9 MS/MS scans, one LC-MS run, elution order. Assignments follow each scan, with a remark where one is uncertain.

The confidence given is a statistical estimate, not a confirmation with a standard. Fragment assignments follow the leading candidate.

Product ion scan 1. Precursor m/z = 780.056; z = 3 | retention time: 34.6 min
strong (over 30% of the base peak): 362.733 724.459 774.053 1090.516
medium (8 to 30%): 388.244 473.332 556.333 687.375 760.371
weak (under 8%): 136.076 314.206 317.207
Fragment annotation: 774.053 [precursor-NH3+++], 473.332 [y(2)], 556.333 [b(4)], 687.375 [b(5)], 388.244 [b(2)], 317.207 [b(1)], 136.076 [imm. Y]
Candidates, best first:
- [+229.1629]-SAPAMQSSGSFNY[+79.9663]ARPK[+229.1629] picked at isotope +1 (0.55)
- [+229.1629]-SAPAMQS[+79.9663]SGSFNYARPK[+229.1629] picked at isotope +1 (0.10)
- [+229.1629]-SAPAMQSS[+79.9663]GSFNYARPK[+229.1629] picked at isotope +1 (0.10)
- [+229.1629]-SAPAMQSSGS[+79.9663]FNYARPK[+229.1629] picked at isotope +1 (0.10)
The peaks do not settle the modification site.
From protein: Palladin (PALLD, Q8WX93)

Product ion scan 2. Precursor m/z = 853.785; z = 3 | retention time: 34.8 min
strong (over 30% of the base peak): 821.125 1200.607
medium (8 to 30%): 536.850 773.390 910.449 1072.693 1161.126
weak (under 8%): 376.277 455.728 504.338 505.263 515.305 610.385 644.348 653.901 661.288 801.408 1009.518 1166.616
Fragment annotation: 1072.693 [y(5)], 536.850 [y(5)++], 773.390 [b(5)], 910.449 [b(6)], 455.728 [b(6)++], 661.288 [b(9)-H2O++], 1009.518 [b(7)], 644.348 [b(4)], 515.305 [b(3)], 610.385 [y(6)++], 376.277 [y(1)], 653.901 [y(7)++], 505.263 [b(7)++], 504.338 [y(2)]
Candidates, best first:
- [+229.1629]-VGEEEHVY[+79.9663]SFPNK[+229.1629]QK[+229.1629] picked at isotope +1 (0.90)
- [+229.1629]-VGEEEHVYS[+79.9663]FPNK[+229.1629]QK[+229.1629] picked at isotope +1 (0.05)
The peaks do not settle the modification site.
Theoretical neutral mass: 2557.3186 Da
Explained intensity: 39%
Bond coverage: 10 of 14
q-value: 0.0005
From protein: Paxillin (PXN, P49023)
Stretches of unproven order: V1-E3, P11-K13

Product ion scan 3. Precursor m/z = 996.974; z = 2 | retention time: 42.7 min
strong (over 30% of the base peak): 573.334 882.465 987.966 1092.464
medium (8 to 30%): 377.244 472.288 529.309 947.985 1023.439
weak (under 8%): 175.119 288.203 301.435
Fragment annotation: 987.966 [precursor-NH3++], 573.334 [y(5)], 882.465 [y(8)], 1092.464 [b(7)-H2O], 1023.439 [b(6)], 472.288 [y(4)], 175.119 [y(1)], 288.203 [y(2)]
Candidates, best first:
- [+229.1629]-FSTY[+79.9663]SQSPPDTPSLR picked at isotope +1 (0.90)
Theoretical neutral mass: 1990.9240 Da
Explained intensity: 86%
Bond coverage: 6 of 14
From protein: Rho family-interacting cell polarization regulator 1 (RIPOR1, Q6ZS17)
Stretches of unproven order: F1-Q6, P8-D10, P12-S13

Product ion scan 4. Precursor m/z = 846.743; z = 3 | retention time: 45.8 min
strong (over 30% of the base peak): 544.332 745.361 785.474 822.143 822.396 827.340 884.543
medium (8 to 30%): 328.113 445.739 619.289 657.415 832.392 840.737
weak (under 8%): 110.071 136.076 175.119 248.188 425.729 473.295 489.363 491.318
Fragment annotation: 785.474 [b(6)], 884.543 [b(7)], 544.332 [b(4)], 745.361 [y(6)], 657.415 [b(5)], 832.392 [y(7)], 328.113 [internal-PDD], 473.295 [b(3)], 175.119 [y(1)], 136.076 [imm. Y], 110.071 [imm. H]
Candidates, best first:
- [+229.1629]-ATAAIQVPDDIY[+79.9663]HSPSWEAR picked at isotope +2 (0.85)
Theoretical neutral mass: 2535.1998 Da
Explained intensity: 48%
Bond coverage: 8 of 19
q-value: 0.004
From protein: Protein INSYN2B (INSYN2B, A6NMK8)
Stretches of unproven order: A1-A3, P8-H13, P15-A19

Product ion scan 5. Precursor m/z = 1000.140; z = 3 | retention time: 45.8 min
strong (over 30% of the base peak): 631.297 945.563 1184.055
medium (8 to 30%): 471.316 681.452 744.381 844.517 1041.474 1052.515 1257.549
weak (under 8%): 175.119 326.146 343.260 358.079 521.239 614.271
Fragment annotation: 631.297 [y(5)], 1184.055 [b(18)++], 945.563 [b(6)], 471.316 [b(2)], 844.517 [b(5)], 744.381 [y(6)], 681.452 [b(4)], 1257.549 [y(10)], 1041.474 [y(8)], 614.271 [y(5)-NH3], 343.260 [b(1)], 521.239 [y(8)++], 326.146 [internal-PNN], 175.119 [y(1)], 358.079 [internal-NY[+79.9663]]
Candidates, best first:
- [+229.1629]-LQPIYTPNGGINY[+79.9663]TDC[+57.0215]HIPNNMR picked at isotope +1 (0.80)

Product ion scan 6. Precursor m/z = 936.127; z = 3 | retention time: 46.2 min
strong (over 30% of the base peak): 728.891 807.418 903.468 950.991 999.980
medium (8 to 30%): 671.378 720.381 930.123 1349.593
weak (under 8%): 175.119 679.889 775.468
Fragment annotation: 807.418 [y(7)], 999.980 [b(14)++], 728.891 [b(10)++], 1349.593 [y(11)], 930.123 [precursor-NH3+++], 720.381 [b(10)-NH3++], 671.378 [b(9)++], 775.468 [b(4)], 175.119 [y(1)]
Candidates, best first:
- [+229.1629]-FERLPPRSEDIY[+79.9663]ADPAAYVMR picked at isotope +1 (0.90)
Theoretical neutral mass: 2804.3560 Da
Explained intensity: 73%
Bond coverage: 5 of 20
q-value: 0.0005
From protein: Pleckstrin homology domain-containing family A member 6 (PLEKHA6, Q9Y2H5)
Stretches of unproven order: F1-L4, P5-E9, I11-D14, P15-M20

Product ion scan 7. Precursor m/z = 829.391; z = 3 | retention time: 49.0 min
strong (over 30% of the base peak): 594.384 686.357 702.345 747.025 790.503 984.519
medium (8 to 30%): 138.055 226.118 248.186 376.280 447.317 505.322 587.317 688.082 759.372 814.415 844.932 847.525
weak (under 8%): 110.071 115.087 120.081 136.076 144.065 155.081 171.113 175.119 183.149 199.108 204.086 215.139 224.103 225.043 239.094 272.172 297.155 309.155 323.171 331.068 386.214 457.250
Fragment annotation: 702.345 [b(4)], 984.519 [y(10)], 686.357 [y(7)], 814.415 [y(8)], 587.317 [b(3)], 457.250 [y(5)], 386.214 [y(4)], 323.171 [internal-PPQ], 136.076 [imm. Y], 120.081 [imm. F], 175.119 [y(1)], 272.172 [y(2)]
Candidates, best first:
- [+229.1629]-GWNDPPQFSY[+79.9663]GLQTQAGGPR picked at isotope +1 (0.75)
- [+229.1629]-GWNDPPQFS[+79.9663]YGLQTQAGGPR picked at isotope +1 (0.10)
The peaks do not settle the modification site.
From protein: Steroid receptor RNA activator 1 (SRA1, Q9HD15)

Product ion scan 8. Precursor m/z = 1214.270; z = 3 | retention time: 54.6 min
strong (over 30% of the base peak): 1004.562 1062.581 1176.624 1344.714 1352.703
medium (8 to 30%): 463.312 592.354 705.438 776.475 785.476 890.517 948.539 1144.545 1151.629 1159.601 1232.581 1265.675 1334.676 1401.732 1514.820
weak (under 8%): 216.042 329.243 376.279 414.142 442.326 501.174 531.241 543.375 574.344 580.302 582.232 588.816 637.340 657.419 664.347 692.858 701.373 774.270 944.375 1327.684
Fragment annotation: 1176.624 [b(8)], 1352.703 [y(10)], 1344.714 [b(10)], 1004.562 [y(7)], 1062.581 [b(7)], 1514.820 [b(12)], 592.354 [y(3)], 705.438 [y(4)], 890.517 [y(6)], 1151.629 [y(8)], 1265.675 [y(9)], 948.539 [b(6)], 463.312 [y(2)], 776.475 [y(5)], 785.476 [b(5)], 1159.601 [b(8)-NH3], 1232.581 [y(20)++], 1401.732 [b(11)], 1327.684 [b(10)-NH3], 376.279 [y(1)], 582.232 [internal-PAGLY[+79.9663]], 657.419 [b(4)], 442.326 [b(2)], 414.142 [internal-GLY[+79.9663]], 543.375 [b(3)], 574.344 [y(3)-H2O], 329.243 [b(1)], 501.174 [internal-GLY[+79.9663]S], 216.042 [imm. Y(ph)]
Candidates, best first:
- [+229.1629]-VITNQYNNPAGLY[+79.9663]SSENISNFNNALESK[+229.1629] picked at isotope +1 (0.75)
- [+229.1629]-VITNQYNNPAGLYS[+79.9663]SENISNFNNALESK[+229.1629] picked at isotope +1 (0.10)
- [+229.1629]-VITNQYNNPAGLYSS[+79.9663]ENISNFNNALESK[+229.1629] picked at isotope +1 (0.10)
The peaks do not settle the modification site.
From protein: PDZ and LIM domain protein 1 (PDLIM1, O00151)

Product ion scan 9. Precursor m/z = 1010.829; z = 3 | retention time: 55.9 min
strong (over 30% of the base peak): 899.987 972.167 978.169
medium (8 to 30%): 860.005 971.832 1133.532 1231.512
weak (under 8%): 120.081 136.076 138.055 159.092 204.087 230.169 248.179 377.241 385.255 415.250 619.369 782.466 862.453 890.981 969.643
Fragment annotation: 899.987 [y(14)++], 1133.532 [b(8)-H3PO4], 1231.512 [b(8)], 969.643 [y(7)], 385.255 [y(3)], 862.453 [b(5)], 890.981 [y(14)-H2O++], 619.369 [b(3)], 136.076 [imm. Y], 230.169 [intact tag], 377.241 [b(1)], 120.081 [imm. F]
Candidates, best first:
- [+229.1629]-FLEENS[+79.9663]SDPTY[+79.9663]TSSLGGK[+229.1629]IPIR picked at isotope +1 (0.40)
- [+229.1629]-FLEENSS[+79.9663]DPTY[+79.9663]TSSLGGK[+229.1629]IPIR picked at isotope +1 (0.35)
The peaks do not settle the modification site.

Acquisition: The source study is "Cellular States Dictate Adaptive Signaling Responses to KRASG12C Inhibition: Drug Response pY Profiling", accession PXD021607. This sample is of Homo sapiens origin. Conditions of this sample: material: KRAS G12C lung cancer cell lines; genotype: KRAS G12C; extract: phosphotyrosine peptide enrichment (anti-pY-1000 and IMAC). Peptides were generated by digestion with trypsin. Instrument used: Q Exactive.